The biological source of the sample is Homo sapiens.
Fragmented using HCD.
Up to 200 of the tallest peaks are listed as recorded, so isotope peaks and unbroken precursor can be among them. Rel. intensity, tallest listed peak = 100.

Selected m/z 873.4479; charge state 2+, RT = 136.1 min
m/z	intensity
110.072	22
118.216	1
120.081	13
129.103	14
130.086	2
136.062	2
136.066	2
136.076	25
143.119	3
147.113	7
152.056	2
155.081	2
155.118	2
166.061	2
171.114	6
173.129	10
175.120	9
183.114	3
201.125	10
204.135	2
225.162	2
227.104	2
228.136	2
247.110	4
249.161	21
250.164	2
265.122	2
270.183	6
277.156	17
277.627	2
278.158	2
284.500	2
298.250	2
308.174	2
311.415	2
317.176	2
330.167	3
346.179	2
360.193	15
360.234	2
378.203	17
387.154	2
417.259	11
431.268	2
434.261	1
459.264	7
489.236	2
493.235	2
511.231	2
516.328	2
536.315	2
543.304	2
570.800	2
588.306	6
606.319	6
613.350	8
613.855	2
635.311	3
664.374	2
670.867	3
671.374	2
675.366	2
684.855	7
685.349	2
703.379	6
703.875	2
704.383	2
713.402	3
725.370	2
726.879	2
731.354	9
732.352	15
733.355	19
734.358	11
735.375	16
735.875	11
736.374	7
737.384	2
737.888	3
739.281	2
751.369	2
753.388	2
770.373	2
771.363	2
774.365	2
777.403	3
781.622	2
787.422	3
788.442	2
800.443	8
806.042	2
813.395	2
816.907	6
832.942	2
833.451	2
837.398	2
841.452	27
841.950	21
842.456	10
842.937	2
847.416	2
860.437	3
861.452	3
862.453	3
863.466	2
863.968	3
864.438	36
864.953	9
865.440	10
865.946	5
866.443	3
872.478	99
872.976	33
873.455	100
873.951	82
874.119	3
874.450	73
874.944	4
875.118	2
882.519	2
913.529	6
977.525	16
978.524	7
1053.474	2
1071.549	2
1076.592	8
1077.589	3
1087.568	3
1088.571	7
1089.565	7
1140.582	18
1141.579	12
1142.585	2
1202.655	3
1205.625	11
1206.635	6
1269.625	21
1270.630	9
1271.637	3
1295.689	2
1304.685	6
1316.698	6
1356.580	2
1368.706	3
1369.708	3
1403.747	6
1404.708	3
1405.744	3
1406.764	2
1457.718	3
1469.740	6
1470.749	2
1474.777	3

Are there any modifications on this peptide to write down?
The answer is yes: oxidation on M10.

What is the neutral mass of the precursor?
The value is 1744.881 Da, the product of (m/z − 1.00728) and 2.

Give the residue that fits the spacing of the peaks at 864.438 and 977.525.
The residue matching the gap of 113.087 is leucine or isoleucine (L/I), residue mass 113.084.

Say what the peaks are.
  129.103 y1-H2O+
  130.086 y1-NH3+
  136.076 Y immonium
  147.113 y1+
  173.129 internal-TV-CO
  183.114 internal-TV-H2O
  201.125 internal-TV
  247.110 internal-M(+15.99)V
  249.161 a2+
  250.164 a2+ isotope
  277.156 b2+
  278.158 b2+ isotope
  330.167 internal-TVE
  360.193 b3-H2O+
  360.234 y3+
  378.203 b3+
  417.259 y4+
  459.264 b4-H2O+
  516.328 y5+
  570.800 y10++
  588.306 b5-H2O+
  606.319 b5+
  635.311 y11++
  684.855 y12++
  703.379 y13-CH4SO++
  703.875 y13-CH4SO++ isotope
  704.383 y13-CH4SO++ 2nd isotope
  713.402 y7-CH4SO+
  735.375 y13++
  735.875 y13++ isotope
  736.374 y13++ 2nd isotope
  751.369 b6-H2O+
  777.403 y7+
  800.443 y8-CH4SO+
  816.907 y14++
  841.452 p-CH4SO++
  841.950 p-CH4SO++ isotope
  842.456 p-CH4SO++ 2nd isotope
  847.416 y8-NH3+
  864.438 y8+
  865.440 y8+ isotope
  866.443 y8+ 2nd isotope
  873.455 p++
  873.951 p++ isotope
  874.450 p++ 2nd isotope
  913.529 y9-CH4SO+
  977.525 y9+
  978.524 y9+ isotope
  1076.592 y10-CH4SO+
  1077.589 y10-CH4SO+ isotope
  1140.582 y10+
  1141.579 y10+ isotope
  1142.585 y10+ 2nd isotope
  1205.625 y11-CH4SO+
  1206.635 y11-CH4SO+ isotope
  1269.625 y11+
  1270.630 y11+ isotope
  1271.637 y11+ 2nd isotope
  1368.706 y12+
  1369.708 y12+ isotope
  1405.744 y13-CH4SO+
  1469.740 y13+
  1470.749 y13+ isotope

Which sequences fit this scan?
LYTVEYLSNM(+15.99)VGGRK
Match probability: 0.99
Alternatives: none

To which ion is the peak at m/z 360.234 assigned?
m/z 360.234: y3+, the last 3 residues (GRK), charge 1+.

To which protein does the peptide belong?
Bleomycin hydrolase (BLMH, Q13867), residues 283 to 297.